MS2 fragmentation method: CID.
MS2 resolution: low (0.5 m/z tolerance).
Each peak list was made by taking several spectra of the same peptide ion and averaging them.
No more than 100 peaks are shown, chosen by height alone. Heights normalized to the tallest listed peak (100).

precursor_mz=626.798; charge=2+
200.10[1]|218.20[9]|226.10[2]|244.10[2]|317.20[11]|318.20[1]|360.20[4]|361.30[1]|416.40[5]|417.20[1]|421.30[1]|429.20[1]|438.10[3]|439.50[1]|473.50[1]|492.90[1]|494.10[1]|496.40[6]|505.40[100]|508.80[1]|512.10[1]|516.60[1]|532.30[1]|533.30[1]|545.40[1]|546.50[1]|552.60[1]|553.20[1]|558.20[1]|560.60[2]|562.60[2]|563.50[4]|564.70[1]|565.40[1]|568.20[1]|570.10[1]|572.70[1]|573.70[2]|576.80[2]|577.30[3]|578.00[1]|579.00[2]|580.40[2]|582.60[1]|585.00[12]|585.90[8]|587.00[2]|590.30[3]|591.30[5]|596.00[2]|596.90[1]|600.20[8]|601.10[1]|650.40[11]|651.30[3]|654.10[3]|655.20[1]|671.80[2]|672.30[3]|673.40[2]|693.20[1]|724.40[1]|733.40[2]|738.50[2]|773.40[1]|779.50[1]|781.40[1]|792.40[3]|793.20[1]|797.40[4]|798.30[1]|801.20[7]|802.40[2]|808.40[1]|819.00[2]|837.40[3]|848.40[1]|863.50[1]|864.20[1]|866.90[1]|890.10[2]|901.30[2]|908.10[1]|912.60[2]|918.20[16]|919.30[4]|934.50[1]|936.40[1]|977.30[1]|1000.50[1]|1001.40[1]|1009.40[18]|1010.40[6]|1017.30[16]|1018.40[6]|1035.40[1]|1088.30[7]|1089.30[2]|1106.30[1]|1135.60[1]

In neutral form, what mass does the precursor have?
(m/z − 1.00728) × 2 = 1251.581 Da.

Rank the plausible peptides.
ENPDM[Oxidation]SFVVAK (firm, 99%)

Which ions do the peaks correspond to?
218.20 is y2+ | 317.20 is y3+ | 416.40 is y4+ | 563.50 is y5+ | 650.40 is y6+ | 797.40 is y7+ | 1009.40 is y9+ | 505.40 is y9++ | 837.40 is b7+ | 226.10 is b2-H2O+ | 438.10 is b4-H2O+ | 585.00 is b5-H2O+ | 672.30 is b6-H2O+ | 918.20 is b8-H2O+ | 1017.30 is b9-H2O+ | 417.20 is y4+ 13C | 651.30 is y6+ 13C | 798.30 is y7+ 13C | 1010.40 is y9+ 13C